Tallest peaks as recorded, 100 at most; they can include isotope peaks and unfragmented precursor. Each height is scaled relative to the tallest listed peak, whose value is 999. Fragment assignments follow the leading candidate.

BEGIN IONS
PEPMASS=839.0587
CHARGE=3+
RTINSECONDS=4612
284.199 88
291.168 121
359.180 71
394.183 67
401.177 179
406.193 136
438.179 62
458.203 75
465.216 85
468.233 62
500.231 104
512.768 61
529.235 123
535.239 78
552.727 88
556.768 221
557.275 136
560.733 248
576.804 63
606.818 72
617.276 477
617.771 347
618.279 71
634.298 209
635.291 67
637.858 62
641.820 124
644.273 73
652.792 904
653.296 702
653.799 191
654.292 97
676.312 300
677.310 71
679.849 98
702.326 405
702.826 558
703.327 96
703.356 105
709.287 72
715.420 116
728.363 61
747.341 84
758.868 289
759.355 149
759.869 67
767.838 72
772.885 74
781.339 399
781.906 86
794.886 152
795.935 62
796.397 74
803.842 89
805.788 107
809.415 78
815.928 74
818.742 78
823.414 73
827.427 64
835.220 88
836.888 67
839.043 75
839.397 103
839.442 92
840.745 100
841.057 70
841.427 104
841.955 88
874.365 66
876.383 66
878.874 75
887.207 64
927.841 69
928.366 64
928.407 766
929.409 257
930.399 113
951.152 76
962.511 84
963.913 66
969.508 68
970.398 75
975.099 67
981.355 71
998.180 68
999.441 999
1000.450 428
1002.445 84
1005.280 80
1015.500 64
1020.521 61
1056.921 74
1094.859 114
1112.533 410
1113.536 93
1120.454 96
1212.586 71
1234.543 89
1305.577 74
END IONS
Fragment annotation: y3 +GSK at 291.168 | y4 +D at 406.193 | y5 +E at 535.239 | y6 +V at 634.298 | y7 +M(ox) at 781.339 | y8 +F at 928.407 | y9 +A at 999.441 | y9²⁺ at 500.231 | y10 +L at 1112.533 | y10²⁺ at 556.768 | y12²⁺ +AV at 641.820 | b4 at 401.177 | b5 +Q at 529.235 | b6 +F at 676.312 | b7 +A at 747.341 | b8 +E at 876.383 | b10 +DE at 1120.454 | y6-NH3 at 617.276 | internal IAV at 284.199 | internal SQNQ at 458.203 | internal AFM(ox)V at 465.216 | y10²⁺ isotope at 557.275 | y6-NH3 isotope at 618.279 | b6 isotope at 677.310 | y8 isotope at 929.409 | y9 isotope at 1000.450 | y10 isotope at 1113.536
Ranking:
- ASQNQFAEDEIAVLAFM(ox)VEDGSK: firm
PTMs: oxidation on M17; Formula: C108H167N27O40S; Monoisotopic mass: 2514.1584 Da; Mass error: -1.7 ppm; Bonds covered: 15 of 22; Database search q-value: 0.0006; From protein: Carbonic anhydrase 4 (CA4, Q95323); Position in protein: 153-175; Cleavage: one end was not made by the enzyme; Order not shown by the fragments: A1-N4, D9-E10, A12-V13, G21-K23

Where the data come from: The sample was taken from Bos taurus. Sample conditions: material: feces; setting: rewilded free-ranging herd, forest and coastal foraging; extract: microbial cell protein, in-gel tryptic digest. Digestion enzyme: trypsin. Note that the instrument was timsTOF Pro.